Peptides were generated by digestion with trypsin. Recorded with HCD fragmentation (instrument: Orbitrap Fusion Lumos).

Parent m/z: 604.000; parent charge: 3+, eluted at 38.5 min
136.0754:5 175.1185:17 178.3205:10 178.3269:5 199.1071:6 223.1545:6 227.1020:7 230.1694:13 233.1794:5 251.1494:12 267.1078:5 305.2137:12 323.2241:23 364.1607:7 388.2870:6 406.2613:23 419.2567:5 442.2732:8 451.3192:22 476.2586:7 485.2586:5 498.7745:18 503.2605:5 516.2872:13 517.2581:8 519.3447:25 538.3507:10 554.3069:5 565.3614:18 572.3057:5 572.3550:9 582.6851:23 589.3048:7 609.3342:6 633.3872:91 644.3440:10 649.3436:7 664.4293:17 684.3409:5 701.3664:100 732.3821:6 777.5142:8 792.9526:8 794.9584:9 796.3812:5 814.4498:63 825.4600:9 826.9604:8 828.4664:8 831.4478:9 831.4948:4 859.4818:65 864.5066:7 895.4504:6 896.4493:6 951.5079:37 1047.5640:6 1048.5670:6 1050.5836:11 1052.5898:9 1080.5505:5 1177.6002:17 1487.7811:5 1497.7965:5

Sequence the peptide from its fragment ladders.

A precursor at m/z 604.000 with charge 3+ means a neutral mass of 1808.978 Da.

We read the y series from the C-terminus, starting from water plus a proton (19.018):
y1 175.1185: +156.1007 = R
y? 516.2872: +341.1687 = a gap, not read here
y? 644.3440: +128.0568 = Q
y? 701.3664: +57.0224 = G
y? 814.4498: +113.0834 = L/I
y? 951.5079: +137.0581 = H
y? 1080.5505: +129.0426 = E
y? 1177.6002: +97.0497 = P
From the final y ion to the full peptide (MH+): 632.39 = a gap, not read here

The b ladder begins at 1.007 (a proton) and is read from the N-terminus:
b1 406.2613: +405.2540 = T with the terminal +304.21
b2 519.3447: +113.0834 = L/I
b3 633.3872: +114.0425 = N
b5 859.4818: +226.0946 = a mass that would fit E + P

The steps fix [TMTpro]-TLNPEHLGQ(341.1687 Da)R, where a mass stands for residues that they leave open. Read L as L or I.

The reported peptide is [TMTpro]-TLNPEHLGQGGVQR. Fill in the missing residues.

Gap 341.1687 -> GGVQ (341.170)
The whole peptide comes to 1808.982 Da, against 1808.978 measured.

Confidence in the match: firm
Matched peaks: 175.1185 is y(1) | 199.1071 is internal-PE-CO | 223.1545 is internal-HL-CO | 227.1020 is internal-PE | 251.1494 is internal-HL | 267.1078 is internal-EH | 305.2137 is whole tag | 364.1607 is internal-PEH | 406.2613 is b(1) | 476.2586 is y(9)++ | 498.7745 is b(6)++ | 516.2872 is y(5) | 519.3447 is b(2) | 589.3048 is y(11)++ | 633.3872 is b(3) | 644.3440 is y(6) | 684.3409 is y(7)-NH3 | 701.3664 is y(7) | 814.4498 is y(8) | 859.4818 is b(5) | 951.5079 is y(9) | 1080.5505 is y(10) | 1177.6002 is y(11)